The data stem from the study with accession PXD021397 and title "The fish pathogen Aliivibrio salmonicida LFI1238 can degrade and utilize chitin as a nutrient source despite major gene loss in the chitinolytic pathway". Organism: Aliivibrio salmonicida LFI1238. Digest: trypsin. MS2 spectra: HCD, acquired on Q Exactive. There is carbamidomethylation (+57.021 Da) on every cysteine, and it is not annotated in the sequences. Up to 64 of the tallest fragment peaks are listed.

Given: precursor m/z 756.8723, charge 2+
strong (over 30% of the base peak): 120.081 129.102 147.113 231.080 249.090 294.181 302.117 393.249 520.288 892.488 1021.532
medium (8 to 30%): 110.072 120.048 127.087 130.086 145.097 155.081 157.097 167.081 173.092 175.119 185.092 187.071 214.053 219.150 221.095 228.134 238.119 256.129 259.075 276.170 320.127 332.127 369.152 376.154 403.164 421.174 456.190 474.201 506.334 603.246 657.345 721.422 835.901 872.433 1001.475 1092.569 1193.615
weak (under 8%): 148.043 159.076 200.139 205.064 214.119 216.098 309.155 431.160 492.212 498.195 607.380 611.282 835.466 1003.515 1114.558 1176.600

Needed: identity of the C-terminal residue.
K (lysine).

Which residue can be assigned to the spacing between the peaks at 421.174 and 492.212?
The peaks are 71.038 apart, matching alanine (A) with residue mass 71.037.

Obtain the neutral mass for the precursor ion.
1511.730 Da, found by subtracting 1.00728 from the m/z and multiplying the difference by 2.

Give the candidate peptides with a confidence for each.
ATM(+15.99)TAEGNNTIVFK (99%)

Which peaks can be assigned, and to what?
294.181 → y2
147.113 → y1
393.249 → y3
249.090 → internal TM(+15.99)
129.102 → y1-H2O
1021.532 → y9
892.488 → y8
231.080 → internal TM(+15.99)-H2O
120.081 → imm(F)
302.117 → b3-H2O
403.164 → b4-H2O
173.092 → b2
320.127 → b3
1092.569 → y10
130.086 → y1-NH3
474.201 → b5-H2O
1193.615 → y11
145.097 → a2
506.334 → y4
187.071 → internal EG
421.174 → b4
276.170 → y2-H2O
221.095 → internal TM(+15.99)-CO
155.081 → b2-H2O
603.246 → b6-H2O
256.129 → b3-CH4SO
721.422 → y6
1003.515 → y9-H2O
492.212 → b5
159.076 → internal EG-CO
835.466 → y7
607.380 → y5
216.098 → internal NT

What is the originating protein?
Large ribosomal subunit protein uL23 (rplW, B6EPS7), residues 20 to 33.

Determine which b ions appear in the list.
b2, b3, b4 and b5.